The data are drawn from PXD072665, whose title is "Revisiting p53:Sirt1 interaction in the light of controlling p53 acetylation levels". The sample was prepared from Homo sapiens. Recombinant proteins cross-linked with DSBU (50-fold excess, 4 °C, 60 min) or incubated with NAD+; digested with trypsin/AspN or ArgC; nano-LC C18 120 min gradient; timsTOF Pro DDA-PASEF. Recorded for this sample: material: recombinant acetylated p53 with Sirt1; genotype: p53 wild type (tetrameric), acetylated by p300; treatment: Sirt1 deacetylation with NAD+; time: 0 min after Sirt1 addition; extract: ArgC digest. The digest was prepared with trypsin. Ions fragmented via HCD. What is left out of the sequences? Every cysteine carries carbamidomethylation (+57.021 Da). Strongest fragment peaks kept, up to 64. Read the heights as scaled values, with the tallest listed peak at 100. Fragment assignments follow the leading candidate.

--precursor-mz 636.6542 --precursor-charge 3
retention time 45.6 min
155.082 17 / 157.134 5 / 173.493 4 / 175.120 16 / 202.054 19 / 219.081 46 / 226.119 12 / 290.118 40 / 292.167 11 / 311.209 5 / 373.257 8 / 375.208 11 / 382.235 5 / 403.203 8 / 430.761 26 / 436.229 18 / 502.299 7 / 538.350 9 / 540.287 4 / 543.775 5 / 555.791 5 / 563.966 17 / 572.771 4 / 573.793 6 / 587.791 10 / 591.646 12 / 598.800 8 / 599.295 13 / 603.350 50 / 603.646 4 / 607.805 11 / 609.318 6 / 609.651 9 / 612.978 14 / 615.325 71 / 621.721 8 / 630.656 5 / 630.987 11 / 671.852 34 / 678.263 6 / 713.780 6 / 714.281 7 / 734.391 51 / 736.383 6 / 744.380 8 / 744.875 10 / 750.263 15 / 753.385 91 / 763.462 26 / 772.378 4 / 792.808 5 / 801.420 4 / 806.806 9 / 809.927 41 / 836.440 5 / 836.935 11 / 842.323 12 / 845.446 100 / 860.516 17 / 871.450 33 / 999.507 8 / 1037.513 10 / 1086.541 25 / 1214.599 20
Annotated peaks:
155.082  b2-CH4SO
175.120  y1
219.081  b2
226.119  b3-CH4SO
290.118  b3
292.167  internal YK
373.257  y3
375.208  a4
403.203  b4
436.229  y7^2
502.299  y4
540.287  y13^3
543.775  y9^2
563.966  y14^3
587.791  b10^2
598.800  y10-H2O^2
599.295  y10-NH3^2
603.350  y5
607.805  y10^2
612.978  y15^3
615.325  prec-CH4SO^3
630.656  prec-H2O^3
630.987  prec-NH3^3
671.852  y11^2
734.391  y6
744.380  y12-H2O^2
744.875  y12-NH3^2
753.385  y12^2
801.420  y13-NH3^2
809.927  y13^2
836.440  y14-H2O^2
836.935  y14-NH3^2
845.446  y14^2
871.450  y7
999.507  y8
1037.513  b9
1086.541  y9
1214.599  y10
What it could be:
  AM(+15.99)AIYKQSQHMTEVVR: high
Modified residues: oxidation on M2
Monoisotopic mass: 1906.9393 Da
Bonds covered: 14 of 15
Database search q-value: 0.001
Protein match: Cellular tumor antigen p53 (TP53, P04637)
Location: 159-174
Species: Homo sapiens
Observed mass: 1906.941 Da